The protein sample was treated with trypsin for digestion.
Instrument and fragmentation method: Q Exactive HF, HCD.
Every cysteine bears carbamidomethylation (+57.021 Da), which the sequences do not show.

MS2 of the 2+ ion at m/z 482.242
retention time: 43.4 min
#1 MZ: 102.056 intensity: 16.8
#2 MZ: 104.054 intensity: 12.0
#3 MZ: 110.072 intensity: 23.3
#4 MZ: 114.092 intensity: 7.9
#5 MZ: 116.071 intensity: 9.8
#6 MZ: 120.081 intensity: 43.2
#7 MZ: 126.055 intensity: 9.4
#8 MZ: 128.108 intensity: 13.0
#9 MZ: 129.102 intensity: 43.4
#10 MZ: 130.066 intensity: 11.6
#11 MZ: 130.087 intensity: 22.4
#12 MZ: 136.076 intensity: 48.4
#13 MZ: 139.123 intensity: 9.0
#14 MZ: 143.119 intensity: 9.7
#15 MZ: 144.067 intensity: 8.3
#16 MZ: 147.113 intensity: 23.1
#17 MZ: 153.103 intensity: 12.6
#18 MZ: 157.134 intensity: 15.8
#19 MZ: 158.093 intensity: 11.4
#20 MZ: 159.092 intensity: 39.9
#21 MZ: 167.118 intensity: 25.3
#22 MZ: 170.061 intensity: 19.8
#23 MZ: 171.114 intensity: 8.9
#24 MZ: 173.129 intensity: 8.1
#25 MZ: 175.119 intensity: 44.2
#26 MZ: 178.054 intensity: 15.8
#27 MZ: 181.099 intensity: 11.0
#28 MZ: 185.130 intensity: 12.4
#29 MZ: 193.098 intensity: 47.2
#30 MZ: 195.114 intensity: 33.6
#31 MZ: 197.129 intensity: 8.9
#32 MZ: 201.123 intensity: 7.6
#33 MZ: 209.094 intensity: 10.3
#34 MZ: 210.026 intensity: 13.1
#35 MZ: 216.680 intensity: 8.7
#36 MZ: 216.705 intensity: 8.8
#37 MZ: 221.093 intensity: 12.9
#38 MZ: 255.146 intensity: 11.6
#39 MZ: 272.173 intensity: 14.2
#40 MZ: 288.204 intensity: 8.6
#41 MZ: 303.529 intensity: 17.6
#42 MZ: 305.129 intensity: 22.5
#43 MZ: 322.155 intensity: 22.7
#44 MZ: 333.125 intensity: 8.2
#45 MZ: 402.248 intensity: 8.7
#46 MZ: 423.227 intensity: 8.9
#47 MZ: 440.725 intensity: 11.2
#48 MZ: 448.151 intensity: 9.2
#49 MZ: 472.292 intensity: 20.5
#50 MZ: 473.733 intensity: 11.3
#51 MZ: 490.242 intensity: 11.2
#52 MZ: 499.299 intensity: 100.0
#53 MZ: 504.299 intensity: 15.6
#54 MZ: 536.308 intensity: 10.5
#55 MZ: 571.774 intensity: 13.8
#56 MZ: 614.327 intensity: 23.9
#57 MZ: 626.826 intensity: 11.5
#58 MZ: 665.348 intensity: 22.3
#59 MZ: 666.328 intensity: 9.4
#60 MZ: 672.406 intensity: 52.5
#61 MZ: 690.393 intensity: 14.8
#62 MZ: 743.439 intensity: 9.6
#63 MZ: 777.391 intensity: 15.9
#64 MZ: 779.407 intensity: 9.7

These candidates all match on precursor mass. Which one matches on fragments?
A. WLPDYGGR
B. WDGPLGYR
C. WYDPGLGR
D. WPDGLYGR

Choice C (WYDPGLGR).

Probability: 98%
Peaks accounted for: 136.076 (immonium Y) | 158.093 (y1-NH3) | 159.092 (immonium W) | 175.119 (y1) | 322.155 (a2) | 402.248 (y4) | 499.299 (y5) | 614.327 (y6) | 777.391 (y7)